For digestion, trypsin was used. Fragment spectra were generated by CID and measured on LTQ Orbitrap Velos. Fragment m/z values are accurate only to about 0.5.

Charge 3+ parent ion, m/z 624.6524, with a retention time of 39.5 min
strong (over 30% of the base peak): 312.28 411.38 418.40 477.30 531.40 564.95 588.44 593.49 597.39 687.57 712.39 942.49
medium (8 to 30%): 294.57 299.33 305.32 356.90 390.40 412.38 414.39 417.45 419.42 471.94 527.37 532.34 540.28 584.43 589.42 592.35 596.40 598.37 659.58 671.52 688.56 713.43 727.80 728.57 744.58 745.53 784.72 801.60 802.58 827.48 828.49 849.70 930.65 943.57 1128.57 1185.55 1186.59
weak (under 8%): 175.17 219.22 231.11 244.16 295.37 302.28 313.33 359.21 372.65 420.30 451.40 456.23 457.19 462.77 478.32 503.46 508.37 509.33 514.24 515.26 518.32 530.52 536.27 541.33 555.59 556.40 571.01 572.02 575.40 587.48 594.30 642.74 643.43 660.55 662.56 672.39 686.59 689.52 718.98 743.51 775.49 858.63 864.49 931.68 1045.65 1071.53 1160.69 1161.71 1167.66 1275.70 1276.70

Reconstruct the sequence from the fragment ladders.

The precursor is at m/z 624.6524, its charge is 3+, and its neutral mass is 1870.935 Da.

y series from the C-terminal end, starting value H2O + H+ (19.018):
y1 175.17: +156.15 = R
y2 312.28: +137.11 = H
y3 411.38: +99.10 = V
y4 540.28: +128.90 = E
y5 597.39: +57.11 = G
y6 712.39: +115.00 = D
y7 827.48: +115.09 = D
y8 942.49: +115.01 = D
y9 1071.53: +129.04 = E
y10 1128.57: +57.04 = G
y11 1185.55: +56.98 = G
Delta mass, final y ion to intact peptide (MH+): 686.39 = a gap, not read here

Beginning at a proton (1.007), read the b ions from the N-terminus:
b1 418.40: +417.39 = L/I with the terminal +304.21
b2 531.40: +113.00 = L/I
b3 588.44: +57.04 = G
b4 687.57: +99.13 = V
b5 744.58: +57.01 = G
b6 801.60: +57.02 = G
b7 930.65: +129.05 = E
b8 1045.65: +115.00 = D
b9 1160.69: +115.04 = D
b10 1275.70: +115.01 = D

The matching peptide is [iTRAQ8plex]-ILGVGGEDDDGEVHR; 1870.933 Da is its calculated mass. Telling L from I takes more than these masses.

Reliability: near certain
Matched peaks: 588.44 = b3; 418.40 = b1; 687.57 = b4; 597.39 = y5; 531.40 = b2; 593.49 = y11^2+; 411.38 = y3; 312.28 = y2; 712.39 = y6; 942.49 = y8; 564.95 = y10^2+; 827.48 = y7; 744.58 = b5; 589.42 = b3 iso1; 471.94 = y8^2+; 1185.55 = y11; 299.33 = y5^2+; 688.56 = b4 iso1; 671.52 = y13^2+; 532.34 = b2 iso1; 584.43 = y11-18^2+; 801.60 = b6; 849.70 = b14^2+; 598.37 = y5 iso1; 356.90 = y6^2+; 943.57 = y8 iso1; 828.49 = y7 iso1; 414.39 = y7^2+; 390.40 = a1; 727.80 = y14^2+; 930.65 = b7; 659.58 = a4; 713.43 = y6 iso1; 412.38 = y3 iso1; 540.28 = y4; 745.53 = b5 iso1; 1186.59 = y11 iso1; 1128.57 = y10; 802.58 = b6 iso1; 419.42 = b1 iso1; 527.37 = y9-18^2+; 1071.53 = y9; 1275.70 = b10; 1045.65 = b8; 536.27 = y9^2+; 1160.69 = b9; 1276.70 = b10 iso1; 503.46 = a2; 175.17 = y1; 931.68 = b7 iso1; 541.33 = y4 iso1; 1161.71 = b9 iso1